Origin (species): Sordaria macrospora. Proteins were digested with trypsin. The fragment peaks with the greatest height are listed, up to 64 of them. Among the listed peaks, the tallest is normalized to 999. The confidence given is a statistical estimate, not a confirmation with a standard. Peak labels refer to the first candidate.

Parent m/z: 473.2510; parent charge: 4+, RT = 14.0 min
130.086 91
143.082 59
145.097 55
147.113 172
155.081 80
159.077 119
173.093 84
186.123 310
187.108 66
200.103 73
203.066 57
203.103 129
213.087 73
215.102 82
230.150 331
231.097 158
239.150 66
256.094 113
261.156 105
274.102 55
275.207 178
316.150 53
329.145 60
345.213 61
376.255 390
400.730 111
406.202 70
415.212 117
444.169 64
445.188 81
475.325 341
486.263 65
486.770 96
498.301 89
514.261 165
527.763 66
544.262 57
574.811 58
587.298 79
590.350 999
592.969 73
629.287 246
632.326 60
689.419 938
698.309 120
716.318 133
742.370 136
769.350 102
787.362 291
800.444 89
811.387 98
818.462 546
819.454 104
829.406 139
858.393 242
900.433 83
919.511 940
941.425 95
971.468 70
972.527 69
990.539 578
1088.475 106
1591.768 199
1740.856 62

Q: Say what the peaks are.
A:
| m/z | ion |
|---|---|
| 590.35 | y5 |
| 919.51 | y8 |
| 689.42 | y6 |
| 990.54 | y9 |
| 818.46 | y7 |
| 376.26 | y3 |
| 475.33 | y4 |
| 230.15 | internal TK |
| 186.12 | internal GK |
| 1591.77 | y16 |
| 275.21 | y2 |
| 147.11 | y1 |
| 231.10 | internal TE |
| 829.41 | b9 |
| 742.37 | b8 |
| 203.10 | internal TE-28 |
| 159.08 | internal SA |
| 415.21 | b9(2+) |
| 256.09 | internal DSA-18 |
| 400.73 | y7-18(2+) |
| 811.39 | b9-18 |
| 486.77 | y9-18(2+) |
| 130.09 | y1-17 |
| 800.44 | y7-18 |
| 498.30 | b6 |
| 173.09 | internal AT |
| 900.43 | b10 |
| 215.10 | internal VD |
| 155.08 | internal AT-18 |
| 213.09 | internal TE-18 |
| 592.97 | y18(3+) |
| 200.10 | internal AGA |
| 971.47 | b11 |
| 406.20 | b9-18(2+) |
| 972.53 | y9-18 |
| 187.11 | internal VD-28 |
| 527.76 | b12-18(2+) |
| 345.21 | y6(2+) |
| 632.33 | y12(2+) |
| 329.15 | internal AGAE |
| 143.08 | internal AA |
| 574.81 | y11(2+) |
| 203.07 | internal DS |
| 145.10 | internal AT-28 |
| 274.10 | internal DSA |
| 316.15 | internal DVT |

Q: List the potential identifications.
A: IGKAGAEDSAATEVDVTKK - 0.99